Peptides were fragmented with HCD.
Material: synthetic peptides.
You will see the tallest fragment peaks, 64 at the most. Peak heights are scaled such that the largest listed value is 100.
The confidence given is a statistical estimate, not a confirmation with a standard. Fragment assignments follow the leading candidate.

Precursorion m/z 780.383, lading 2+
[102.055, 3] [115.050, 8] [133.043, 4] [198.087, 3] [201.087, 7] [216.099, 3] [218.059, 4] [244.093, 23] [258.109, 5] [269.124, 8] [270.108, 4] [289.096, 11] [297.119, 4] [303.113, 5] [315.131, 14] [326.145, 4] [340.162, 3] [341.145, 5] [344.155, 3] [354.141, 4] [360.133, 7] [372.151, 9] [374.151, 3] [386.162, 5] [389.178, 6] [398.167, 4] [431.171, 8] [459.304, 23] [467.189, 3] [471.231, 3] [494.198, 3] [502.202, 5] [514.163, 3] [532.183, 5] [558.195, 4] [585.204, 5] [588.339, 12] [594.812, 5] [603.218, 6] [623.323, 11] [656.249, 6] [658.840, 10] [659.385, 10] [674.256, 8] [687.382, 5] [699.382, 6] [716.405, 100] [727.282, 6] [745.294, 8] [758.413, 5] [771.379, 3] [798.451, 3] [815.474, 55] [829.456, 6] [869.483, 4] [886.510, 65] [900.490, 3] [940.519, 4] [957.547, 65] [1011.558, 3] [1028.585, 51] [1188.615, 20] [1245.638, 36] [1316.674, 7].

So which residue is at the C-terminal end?
K, lysine.

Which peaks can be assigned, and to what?
ion	m/z
y4	459.304
y6 +AE	659.385
y7 +G	716.405
y8 +V	815.474
y9 +A	886.510
y10 +A	957.547
y11 +A	1028.585
y12 +C(cam)	1188.615
y12 2+	594.812
y13 +G	1245.638
y13 2+	623.323
y14 +A	1316.674
y14 2+	658.840
b2 +GG	115.050
b3 +E	244.093
b4 +A	315.131
b5 +G	372.151
b6 +C(cam)	532.183
b7 +A	603.218
b8 +A	674.256
b9 +A	745.294
y7-NH3	699.382
y8-NH3	798.451
y9-NH3	869.483
y10-NH3	940.519
y11-NH3	1011.558
b4-H2O	297.119
b5-H2O	354.141
b7-H2O	585.204
b8-H2O	656.249
b9-H2O	727.282
a3	216.099
a5	344.155
p-H2O 2+	771.379
int EA	201.087
int GC(cam)	218.059
int GEA	258.109
int AGC(cam)	289.096
int C(cam)AA	303.113
int AGC(cam)A	360.133
int C(cam)AAA	374.151
Imm-E	102.055
Imm-C(cam)	133.043

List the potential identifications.
GGEAGC(cam)AAAVGAEGRVK (very strong)

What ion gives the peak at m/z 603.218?
m/z 603.218 corresponds to b7, i.e. the first 7 residues (GGEAGCA), charge 1+.